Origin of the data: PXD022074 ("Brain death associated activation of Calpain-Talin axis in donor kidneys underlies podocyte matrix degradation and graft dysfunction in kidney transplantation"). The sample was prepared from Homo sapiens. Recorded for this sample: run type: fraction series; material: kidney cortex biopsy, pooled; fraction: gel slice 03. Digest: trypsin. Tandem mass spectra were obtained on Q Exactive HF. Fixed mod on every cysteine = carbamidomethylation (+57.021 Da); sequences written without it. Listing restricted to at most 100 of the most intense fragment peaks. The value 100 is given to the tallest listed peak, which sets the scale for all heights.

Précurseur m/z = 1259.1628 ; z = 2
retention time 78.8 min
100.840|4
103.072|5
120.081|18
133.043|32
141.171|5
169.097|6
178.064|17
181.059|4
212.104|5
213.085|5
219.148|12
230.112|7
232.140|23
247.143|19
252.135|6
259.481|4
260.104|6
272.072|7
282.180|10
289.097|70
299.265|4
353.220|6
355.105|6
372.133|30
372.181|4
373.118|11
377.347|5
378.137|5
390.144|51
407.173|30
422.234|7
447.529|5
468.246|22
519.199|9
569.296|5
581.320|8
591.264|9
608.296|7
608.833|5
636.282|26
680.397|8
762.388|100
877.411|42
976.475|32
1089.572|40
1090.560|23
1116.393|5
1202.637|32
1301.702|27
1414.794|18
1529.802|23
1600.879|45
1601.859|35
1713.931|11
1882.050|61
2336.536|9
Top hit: FVCQTPAIADIVILVDGSWSIGR
Estimated confidence: 99%
Modified residues: only the fixed ones; Theoretical neutral mass: 2516.3097 Da; Precursor error: +0.5 ppm; Share of listed intensity explained: 77%; Backbone bonds with an ion: 14 of 22; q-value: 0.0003; Protein's organism: Homo sapiens; Precursor neutral mass: 2516.311 Da
Ions assigned: {"232.14": "y2+", "762.39": "y7+", "877.41": "y8+", "976.48": "y9+", "1089.57": "y10+", "1202.64": "y11+", "1301.70": "y12+", "1414.79": "y13+", "1529.80": "y14+", "1600.88": "y15+", "1713.93": "y16+", "1882.05": "y18+", "247.14": "b2+", "407.17": "b3+", "636.28": "b5+", "219.15": "a2+", "169.10": "internal PA", "230.11": "internal QT", "260.10": "internal VC", "282.18": "internal PAI", "289.10": "internal CQ", "353.22": "internal PAIA", "372.13": "internal CQT-H2O", "390.14": "internal CQT", "468.25": "internal PAIAD", "120.08": "imm F", "133.04": "imm C(cam)"}